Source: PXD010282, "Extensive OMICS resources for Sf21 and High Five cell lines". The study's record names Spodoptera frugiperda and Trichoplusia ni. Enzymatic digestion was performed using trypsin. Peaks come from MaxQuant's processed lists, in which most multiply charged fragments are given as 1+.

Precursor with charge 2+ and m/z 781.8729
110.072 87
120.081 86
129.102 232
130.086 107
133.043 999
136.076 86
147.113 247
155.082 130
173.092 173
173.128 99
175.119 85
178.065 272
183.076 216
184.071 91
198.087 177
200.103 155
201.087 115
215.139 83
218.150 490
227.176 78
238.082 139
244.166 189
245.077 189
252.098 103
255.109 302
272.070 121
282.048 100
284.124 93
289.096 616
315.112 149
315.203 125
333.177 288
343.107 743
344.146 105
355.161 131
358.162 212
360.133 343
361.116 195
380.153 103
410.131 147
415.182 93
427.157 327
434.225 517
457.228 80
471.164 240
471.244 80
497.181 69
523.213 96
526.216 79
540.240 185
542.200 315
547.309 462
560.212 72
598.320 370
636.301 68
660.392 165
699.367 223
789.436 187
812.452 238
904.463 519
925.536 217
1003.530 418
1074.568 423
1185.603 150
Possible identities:
* EAC(+57.02)QAVDEILTDAK - very strong
PTMs: carbamidomethylation on C3; Elemental formula: C64H107N17O26S; Theoretical neutral mass: 1561.7294 Da; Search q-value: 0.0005; Observed mass: 1561.731 Da; Peptide ends: one end was not made by the enzyme
Interpreted peaks:
110.072 87 ?
120.081 86 ?
129.102 232 y1-H2O
130.086 107 y1-NH3
133.043 999 immonium C(cam)
136.076 86 ?
147.113 247 y1
155.082 130 ?
173.092 173 a2
173.128 99 ?
175.119 85 ?
178.065 272 ?
183.076 216 b2-H2O
184.071 91 ?
198.087 177 ?
200.103 155 internal QA
201.087 115 b2
215.139 83 internal LT
218.150 490 y2
227.176 78 internal IL
238.082 139 ?
244.166 189 ?
245.077 189 internal DE
252.098 103 ?
255.109 302 ?
272.070 121 ?
282.048 100 ?
284.124 93 ?
289.096 616 internal C(+57.02)Q
315.112 149 ?
315.203 125 ?
333.177 288 y3
343.107 743 b3-H2O
344.146 105 internal VDE
355.161 131 ?
358.162 212 internal DEI
360.133 343 internal AC(+57.02)Q
361.116 195 b3
380.153 103 ?
410.131 147 ?
415.182 93 internal AVDE
427.157 327 ?
434.225 517 y4
457.228 80 internal VDEI
471.164 240 b4-H2O
471.244 80 internal DEIL
497.181 69 ?
523.213 96 ?
526.216 79 ?
540.240 185 ?
542.200 315 b5-H2O
547.309 462 y5
560.212 72 b5
598.320 370 ?
636.301 68 ?
660.392 165 y6
699.367 223 ?
789.436 187 y7
812.452 238 ?
904.463 519 y8
925.536 217 ?
1003.530 418 y9
1074.568 423 y10
1185.603 150 y11-NH3